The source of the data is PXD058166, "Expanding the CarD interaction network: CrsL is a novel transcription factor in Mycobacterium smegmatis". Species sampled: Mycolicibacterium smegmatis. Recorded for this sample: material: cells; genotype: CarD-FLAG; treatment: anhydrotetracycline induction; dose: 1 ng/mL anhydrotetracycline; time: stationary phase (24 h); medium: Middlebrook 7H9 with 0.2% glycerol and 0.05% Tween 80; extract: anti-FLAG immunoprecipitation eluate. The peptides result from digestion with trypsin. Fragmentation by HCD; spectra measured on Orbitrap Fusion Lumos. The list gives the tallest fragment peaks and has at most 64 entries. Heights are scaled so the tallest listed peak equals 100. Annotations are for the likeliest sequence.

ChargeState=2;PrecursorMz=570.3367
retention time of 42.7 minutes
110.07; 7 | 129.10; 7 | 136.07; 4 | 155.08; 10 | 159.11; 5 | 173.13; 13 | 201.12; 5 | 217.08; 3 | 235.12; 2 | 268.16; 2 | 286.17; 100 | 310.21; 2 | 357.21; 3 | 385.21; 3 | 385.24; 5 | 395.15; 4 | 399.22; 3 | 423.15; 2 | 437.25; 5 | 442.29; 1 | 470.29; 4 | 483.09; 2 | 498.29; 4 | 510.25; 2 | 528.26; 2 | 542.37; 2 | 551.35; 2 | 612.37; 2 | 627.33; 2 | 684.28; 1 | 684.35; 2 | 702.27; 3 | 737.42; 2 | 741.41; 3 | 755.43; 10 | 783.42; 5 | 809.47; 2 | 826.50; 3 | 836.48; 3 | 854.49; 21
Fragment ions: 155.08: int. PG | 268.16: y3-H2O+ | 286.17: y3+ | 357.21: b3+ | 385.21: int. VGEV | 385.24: y4+ | 399.22: int. EIVG | 470.29: b4+ | 551.35: b5-H2O+ | 737.42: b7-H2O+ | 755.43: b7+ | 826.50: a8+ | 836.48: b8-H2O+ | 854.49: b8+
Candidate peptides: {"VKEIVGEVPGL": "probable, 90%"}
Formula: C52H90N12O16
Calculated monoisotopic mass: 1138.6598 Da
Mass error: -0.8 ppm
Share of listed intensity explained: 65%
Bonds covered: 4 of 10
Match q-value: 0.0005
Protein: Serine-threonine protein kinase (MSMEG_2410, A0QV12)
Species: Mycolicibacterium smegmatis
Observed mass: 1138.659 Da
Order not shown by the fragments: V1-E3, V5-E7, P9-L11